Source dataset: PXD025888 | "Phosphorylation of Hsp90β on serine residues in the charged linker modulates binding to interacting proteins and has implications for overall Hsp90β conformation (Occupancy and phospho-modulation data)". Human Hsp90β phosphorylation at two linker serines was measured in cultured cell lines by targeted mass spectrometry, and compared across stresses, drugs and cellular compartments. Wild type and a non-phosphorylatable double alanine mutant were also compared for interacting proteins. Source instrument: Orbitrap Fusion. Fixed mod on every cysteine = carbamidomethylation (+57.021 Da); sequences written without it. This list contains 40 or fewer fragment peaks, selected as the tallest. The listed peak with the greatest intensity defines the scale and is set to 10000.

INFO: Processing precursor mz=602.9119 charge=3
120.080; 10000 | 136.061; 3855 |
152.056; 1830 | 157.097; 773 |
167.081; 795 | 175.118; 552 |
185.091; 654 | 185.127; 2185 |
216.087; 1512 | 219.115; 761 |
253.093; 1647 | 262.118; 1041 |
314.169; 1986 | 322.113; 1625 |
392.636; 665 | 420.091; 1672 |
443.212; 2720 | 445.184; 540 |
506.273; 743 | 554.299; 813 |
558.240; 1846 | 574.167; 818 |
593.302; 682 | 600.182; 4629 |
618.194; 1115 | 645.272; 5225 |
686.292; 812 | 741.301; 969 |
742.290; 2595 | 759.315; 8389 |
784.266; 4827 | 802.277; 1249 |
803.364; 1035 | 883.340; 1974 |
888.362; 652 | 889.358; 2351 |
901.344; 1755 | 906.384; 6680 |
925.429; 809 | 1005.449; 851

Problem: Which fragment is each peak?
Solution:
ion	m/z
y1 +R[Label:13C(6)15N(4)]	185.127
y2 +E	314.169
y3 +E	443.212
y4 +D	558.240
y5 +S	645.272
y6 +N	759.315
y7 +F	906.384
y8 +V	1005.449
b2 +DH	253.093
b3 +S[Phospho]	420.091
b5 +PT	618.194
b7 +PS	802.277
b8 +V	901.344
y6-H2O	741.301
y6-NH3	742.290
y7-NH3	889.358
y7-NH3(2+)	445.184
b3-H3PO4	322.113
b5-H2O	600.182
b7-H2O	784.266
b7-H2O(2+)	392.636
b8-H3PO4	803.364
b8-H2O	883.340
internal PS-CO	157.097
internal PS-H2O	167.081
internal PS	185.091
internal FN	262.118
immonium F	120.080

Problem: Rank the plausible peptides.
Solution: DHS[Phospho]PTPSVFNSDEER[Label:13C(6)15N(4)] - 98%